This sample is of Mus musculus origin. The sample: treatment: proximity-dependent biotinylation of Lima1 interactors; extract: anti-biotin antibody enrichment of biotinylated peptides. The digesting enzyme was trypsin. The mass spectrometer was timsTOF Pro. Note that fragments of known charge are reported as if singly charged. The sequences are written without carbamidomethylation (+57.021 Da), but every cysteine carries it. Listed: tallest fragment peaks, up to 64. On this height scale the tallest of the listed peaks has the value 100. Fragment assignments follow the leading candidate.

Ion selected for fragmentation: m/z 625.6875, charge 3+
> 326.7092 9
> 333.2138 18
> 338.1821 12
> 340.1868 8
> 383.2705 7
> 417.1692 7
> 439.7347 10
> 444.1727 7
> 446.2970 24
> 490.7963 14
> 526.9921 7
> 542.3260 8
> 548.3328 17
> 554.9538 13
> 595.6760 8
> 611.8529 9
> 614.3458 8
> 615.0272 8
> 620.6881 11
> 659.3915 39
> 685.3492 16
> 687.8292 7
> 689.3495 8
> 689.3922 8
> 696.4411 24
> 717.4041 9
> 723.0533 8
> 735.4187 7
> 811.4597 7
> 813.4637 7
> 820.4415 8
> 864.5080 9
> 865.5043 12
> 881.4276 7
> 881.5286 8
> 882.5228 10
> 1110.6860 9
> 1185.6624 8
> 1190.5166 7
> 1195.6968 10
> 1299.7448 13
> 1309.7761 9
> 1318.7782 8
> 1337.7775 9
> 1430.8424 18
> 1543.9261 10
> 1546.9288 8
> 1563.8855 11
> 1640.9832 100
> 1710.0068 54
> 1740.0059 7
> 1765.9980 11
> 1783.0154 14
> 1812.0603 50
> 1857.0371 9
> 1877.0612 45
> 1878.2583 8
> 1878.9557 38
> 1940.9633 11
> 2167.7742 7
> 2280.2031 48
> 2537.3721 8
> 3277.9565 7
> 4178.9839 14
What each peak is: y3 333.2138, y4 446.2970, y6 696.4411, y8 881.5286, y9++ 490.7963, y12++ 659.3915, y13 1430.8424, y14 1543.9261, y15 1640.9832, y16++ 864.5080, y12-H2O 1299.7448, y16-H2O 1710.0068, int LHS 338.1821
Call: M(+15.99)SPLLHSLVGQHILSVK
Probability correct: 99%
Molecular formula: C84H143N23O23S | Theoretical neutral mass: 1874.0448 Da | Precursor error: -2.2 ppm | Bonds covered: 10 of 16 | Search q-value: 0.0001 | From protein: Multifunctional protein CAD (Cad, B2RQC6) | Position in protein: 1914-1930